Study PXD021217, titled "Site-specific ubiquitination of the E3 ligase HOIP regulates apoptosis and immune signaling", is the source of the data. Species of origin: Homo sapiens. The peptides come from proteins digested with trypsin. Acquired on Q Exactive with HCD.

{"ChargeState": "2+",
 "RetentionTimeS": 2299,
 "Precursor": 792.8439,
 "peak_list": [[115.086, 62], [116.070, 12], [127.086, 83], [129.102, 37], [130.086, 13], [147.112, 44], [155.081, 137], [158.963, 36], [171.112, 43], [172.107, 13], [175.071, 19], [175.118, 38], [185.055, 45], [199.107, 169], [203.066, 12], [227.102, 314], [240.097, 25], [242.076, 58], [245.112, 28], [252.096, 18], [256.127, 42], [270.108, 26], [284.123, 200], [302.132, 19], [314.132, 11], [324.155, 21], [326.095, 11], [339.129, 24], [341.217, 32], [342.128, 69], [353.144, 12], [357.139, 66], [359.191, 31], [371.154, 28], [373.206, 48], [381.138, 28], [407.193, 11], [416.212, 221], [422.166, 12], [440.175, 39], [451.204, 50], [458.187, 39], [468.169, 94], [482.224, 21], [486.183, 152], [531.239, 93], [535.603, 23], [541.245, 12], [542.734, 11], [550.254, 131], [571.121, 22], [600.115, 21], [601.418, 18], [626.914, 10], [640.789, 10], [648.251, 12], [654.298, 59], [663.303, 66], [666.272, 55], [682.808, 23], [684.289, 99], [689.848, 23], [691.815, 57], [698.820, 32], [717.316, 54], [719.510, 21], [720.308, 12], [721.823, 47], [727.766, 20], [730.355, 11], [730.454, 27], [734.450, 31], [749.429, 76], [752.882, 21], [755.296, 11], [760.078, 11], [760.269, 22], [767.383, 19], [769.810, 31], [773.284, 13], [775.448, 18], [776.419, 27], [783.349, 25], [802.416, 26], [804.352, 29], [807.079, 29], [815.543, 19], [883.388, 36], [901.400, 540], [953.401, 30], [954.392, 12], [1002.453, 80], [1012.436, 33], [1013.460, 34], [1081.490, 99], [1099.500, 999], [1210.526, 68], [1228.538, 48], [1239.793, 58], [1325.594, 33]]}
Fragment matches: y1 147.112; y3 359.191; y4 416.212; y5 531.239; y6 717.316; y7 804.352; y8 901.400; y8++ 451.204; y9 1002.453; y10 1099.500; y10++ 550.254; y11 1228.538; y12 1325.594; y12++ 663.303; y13++ 691.815; b2 203.066; b4 357.139; b5 486.183; y1-H2O 129.102; y1-NH3 130.086; y2-NH3 245.112; y8-H2O 883.388; y10-H2O 1081.490; y10-H2O++ 541.245; y11-H2O 1210.526; y12-H2O++ 654.298; y13-H2O++ 682.808; b2-H2O 185.055; b3-H2O 242.076; b4-H2O 339.129; b5-H2O 468.169; b7-H2O 666.272; a2 175.071; a5 458.187; internal GP-CO 127.086; internal GP 155.081; internal PT-CO 171.112; internal PT 199.107; internal PE 227.102; internal DGP 270.108; internal GPE 284.123; internal PEP 324.155; internal SGPE 371.154
Best match: DSGPEPTPSWDGPDK 0.99
PTMs: none
Elemental formula: C68H97N17O27
Explained intensity: 74%
Neutral mass: 1583.673 Da
Peptide ends: one end was not made by the enzyme
Residues whose order the peaks leave open: D1-S2, P13-D14